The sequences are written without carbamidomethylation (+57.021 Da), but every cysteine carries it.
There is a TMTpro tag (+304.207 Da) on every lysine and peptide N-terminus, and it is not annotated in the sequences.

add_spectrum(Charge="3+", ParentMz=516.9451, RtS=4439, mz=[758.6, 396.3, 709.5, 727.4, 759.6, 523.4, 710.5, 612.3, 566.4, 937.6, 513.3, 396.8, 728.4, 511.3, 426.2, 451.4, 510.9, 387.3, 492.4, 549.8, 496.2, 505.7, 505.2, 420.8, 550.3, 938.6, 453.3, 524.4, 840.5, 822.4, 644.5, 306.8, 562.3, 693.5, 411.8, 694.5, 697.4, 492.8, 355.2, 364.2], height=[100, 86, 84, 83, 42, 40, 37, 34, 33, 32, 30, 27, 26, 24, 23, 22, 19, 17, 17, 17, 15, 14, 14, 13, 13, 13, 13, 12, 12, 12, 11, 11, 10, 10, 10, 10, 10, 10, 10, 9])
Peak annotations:
- y5²⁺, 306.8
- y6-H2O²⁺ or b3²⁺, 355.2
- y6²⁺, 364.2
- y7-H2O²⁺ or b4²⁺, 411.8
- y7²⁺, 420.8
- y3, 426.2
- precursor-H2O³⁺, 511.3
- y4, 513.3
- b2, 523.4
- b2 13C, 524.4
- b7²⁺, 562.3
- y5, 612.3
- b3, 709.5
- b3 13C, 710.5
- y6, 727.4
- y6 13C, 728.4
- y7-H2O or b4, 822.4
- y7, 840.5
- b5, 937.6
- b5 13C, 938.6
Putative IDs:
1) AFWLDVSHNR (0.99)
Molecular formula: C65[13C]7H106N18[15N]2O18 | Share of listed intensity explained: 51% | Bonds covered: 6 of 9 | Measured neutral mass: 1547.813 Da | Order taken from the database: A1-F2, H8-R10

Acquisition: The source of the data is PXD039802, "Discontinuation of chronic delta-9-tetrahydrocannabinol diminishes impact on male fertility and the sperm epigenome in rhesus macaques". The material is from Macaca mulatta. The sample: run type: fraction series; material: seminal fluid; mixed conditions: pre-THC, moderate THC, heavy THC and post-discontinuation samples plus pooled reference. Cleaved with trypsin. Mass spectrometer used: Orbitrap Fusion. Fragment m/z values are accurate only to about 0.5.